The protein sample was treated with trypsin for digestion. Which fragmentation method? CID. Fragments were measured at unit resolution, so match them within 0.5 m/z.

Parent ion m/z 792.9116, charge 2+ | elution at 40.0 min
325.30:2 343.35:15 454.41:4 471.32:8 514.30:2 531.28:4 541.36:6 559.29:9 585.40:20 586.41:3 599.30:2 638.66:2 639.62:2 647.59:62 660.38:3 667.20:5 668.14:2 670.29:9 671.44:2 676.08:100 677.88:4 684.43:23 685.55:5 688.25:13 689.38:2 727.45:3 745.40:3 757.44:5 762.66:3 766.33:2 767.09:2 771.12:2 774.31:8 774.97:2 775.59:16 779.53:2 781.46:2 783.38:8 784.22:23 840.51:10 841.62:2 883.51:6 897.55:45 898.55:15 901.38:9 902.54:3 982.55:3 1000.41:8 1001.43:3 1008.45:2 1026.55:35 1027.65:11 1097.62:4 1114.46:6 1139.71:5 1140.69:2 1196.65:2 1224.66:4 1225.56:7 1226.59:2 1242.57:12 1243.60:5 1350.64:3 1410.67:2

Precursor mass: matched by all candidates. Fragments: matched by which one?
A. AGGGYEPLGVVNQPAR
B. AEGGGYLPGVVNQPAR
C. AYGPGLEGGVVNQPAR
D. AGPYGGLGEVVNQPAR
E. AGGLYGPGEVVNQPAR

Answer: C
The b and y ions that match come to 14 for A, 13 for B, 23 for C, 15 for D and 11 for E.

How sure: very high
Assignments:
676.08  y14²⁺
647.59  y13²⁺
897.55  y9
1026.55  y10
684.43  y6
585.40  y5
343.35  y3
898.55  y9 13C
688.25  b7
1242.57  b13
1027.65  y10 13C
840.51  y8
559.29  b6
670.29  b7-H2O
901.38  b10
1000.41  b11
783.38  y7
471.32  y4
774.31  a9
1225.56  b13-NH3
883.51  b10-H2O
541.36  b6-H2O
1114.46  b12
1243.60  b13 13C
1139.71  y11
685.55  y6 13C
757.44  y15²⁺
1224.66  b13-H2O
1097.62  b12-NH3
531.28  a6
1001.43  b11 13C
902.54  b10 13C
745.40  b8
1350.64  y14
660.38  a7
727.45  b8-H2O
982.55  b11-H2O
586.41  y5 13C
1226.59  b13-NH3 13C
1140.69  y11 13C
689.38  b7 13C
766.33  y7-NH3
1410.67  b15
1008.45  y10-H2O
841.62  y8 13C
1196.65  y12
671.44  b7-H2O 13C
325.30  y3-H2O